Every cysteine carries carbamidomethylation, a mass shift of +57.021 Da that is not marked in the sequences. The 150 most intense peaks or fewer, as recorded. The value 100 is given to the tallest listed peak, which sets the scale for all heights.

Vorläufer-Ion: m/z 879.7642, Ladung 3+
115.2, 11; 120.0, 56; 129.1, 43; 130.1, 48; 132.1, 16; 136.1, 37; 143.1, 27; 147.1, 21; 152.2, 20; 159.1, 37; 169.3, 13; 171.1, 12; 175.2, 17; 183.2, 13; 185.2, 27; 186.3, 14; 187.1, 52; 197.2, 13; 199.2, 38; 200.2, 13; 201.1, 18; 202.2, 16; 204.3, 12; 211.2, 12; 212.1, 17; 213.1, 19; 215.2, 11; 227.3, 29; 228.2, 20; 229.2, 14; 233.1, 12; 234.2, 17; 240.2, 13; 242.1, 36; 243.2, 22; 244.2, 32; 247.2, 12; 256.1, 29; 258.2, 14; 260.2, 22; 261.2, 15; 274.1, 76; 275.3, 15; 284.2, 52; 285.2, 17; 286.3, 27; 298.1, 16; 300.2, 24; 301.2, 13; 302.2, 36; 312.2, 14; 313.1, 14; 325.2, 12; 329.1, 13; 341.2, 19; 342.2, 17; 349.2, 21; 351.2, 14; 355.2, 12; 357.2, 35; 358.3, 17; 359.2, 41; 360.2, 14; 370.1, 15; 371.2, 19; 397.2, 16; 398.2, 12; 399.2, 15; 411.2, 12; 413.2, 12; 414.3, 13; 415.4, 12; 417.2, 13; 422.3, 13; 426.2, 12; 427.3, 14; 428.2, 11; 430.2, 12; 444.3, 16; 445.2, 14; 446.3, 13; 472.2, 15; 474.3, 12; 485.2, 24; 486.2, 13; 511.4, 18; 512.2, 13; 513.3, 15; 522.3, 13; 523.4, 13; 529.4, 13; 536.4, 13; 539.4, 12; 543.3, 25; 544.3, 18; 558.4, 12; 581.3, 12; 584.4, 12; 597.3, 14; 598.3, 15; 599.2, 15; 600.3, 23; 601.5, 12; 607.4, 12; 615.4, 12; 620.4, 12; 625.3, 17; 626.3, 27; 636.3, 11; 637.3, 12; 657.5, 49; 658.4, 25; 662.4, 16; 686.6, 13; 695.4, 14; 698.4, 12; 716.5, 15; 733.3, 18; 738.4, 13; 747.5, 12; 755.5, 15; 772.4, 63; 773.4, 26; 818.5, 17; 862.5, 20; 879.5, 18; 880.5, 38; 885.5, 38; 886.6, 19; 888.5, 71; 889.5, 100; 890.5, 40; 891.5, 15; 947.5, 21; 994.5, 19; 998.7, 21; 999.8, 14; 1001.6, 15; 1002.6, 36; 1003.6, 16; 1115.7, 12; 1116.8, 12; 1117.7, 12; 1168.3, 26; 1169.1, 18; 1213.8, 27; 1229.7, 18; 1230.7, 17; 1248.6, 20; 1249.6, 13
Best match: DWGYELAREEFGGELIDGGPWLK, tentative, 45% or DWGYQLAREEFGGELIDGGPWLK selected as M+1, tentative, 45%
Another sequence also explains some of the peaks.
Fragment assignments, assuming the first:
120.0	F immonium
129.1	y1-H2O
136.1	Y immonium
147.1	y1
159.1	W immonium
260.2	y2
274.1	a2
284.2	b2-H2O
302.2	b2
341.2	b3-H2O
359.2	b3
360.2	b3 isotope
543.3	y4
600.3	y5
601.5	y5 isotope
657.5	y6
658.4	y6 isotope
772.4	y7
773.4	y7 isotope
885.5	y8
886.6	y8 isotope

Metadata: Species: Escherichia coli. Conditions of this sample: material: cell pellet; medium: Mueller-Hinton II broth; time: overnight culture. The protein sample was treated with trypsin for digestion. The peptide ions were fragmented by HCD; the mass spectrometer was Orbitrap Fusion Lumos. Fragments were measured at unit resolution, so match them within 0.5 m/z.